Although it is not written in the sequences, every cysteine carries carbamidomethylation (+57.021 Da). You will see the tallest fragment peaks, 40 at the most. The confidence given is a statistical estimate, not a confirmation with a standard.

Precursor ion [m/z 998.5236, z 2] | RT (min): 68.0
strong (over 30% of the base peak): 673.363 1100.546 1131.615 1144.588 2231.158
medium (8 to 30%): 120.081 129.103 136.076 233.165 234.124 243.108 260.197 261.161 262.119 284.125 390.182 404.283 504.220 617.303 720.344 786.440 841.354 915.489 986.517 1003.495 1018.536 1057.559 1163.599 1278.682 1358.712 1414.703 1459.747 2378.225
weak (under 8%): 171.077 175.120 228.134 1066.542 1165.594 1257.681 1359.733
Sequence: FLEFTTLSAAELPGSSAVR [0.99]
PTMs: none; Chemical formula: C90H142N22O29; Monoisotopic mass: 1995.0313 Da; Source protein: Raftlin (RFTN1, Q14699); Measured neutral mass: 1995.033 Da; Order taken from the database: F1-L2, E3-F4, P13-V18
Labelled peaks:
- 120.081: imm. F
- 175.120: y1
- 233.165: a2
- 261.161: b2
- 673.363: y7
- 786.440: y8
- 915.489: y9
- 986.517: y10
- 1057.559: y11
- 1144.588: y12
- 1257.681: y13
- 1358.712: y14
- 1459.747: y15
Apparently also in the isolation window: NFQNIFPPSATLHLSNIPPSVSEEDLK, charge 3, m/z 998.85; its peaks: y2 260.197, b2 262.119, b4 504.220, b5 617.303, y9 1003.495, y10 1100.546, y13 1414.703, y21 2231.158, y22 2378.225

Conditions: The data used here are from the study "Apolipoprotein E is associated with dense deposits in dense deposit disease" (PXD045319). Biological source: Homo sapiens. Conditions of this sample: material: laser-microdissected glomeruli (FFPE kidney biopsy). The sample was digested using trypsin.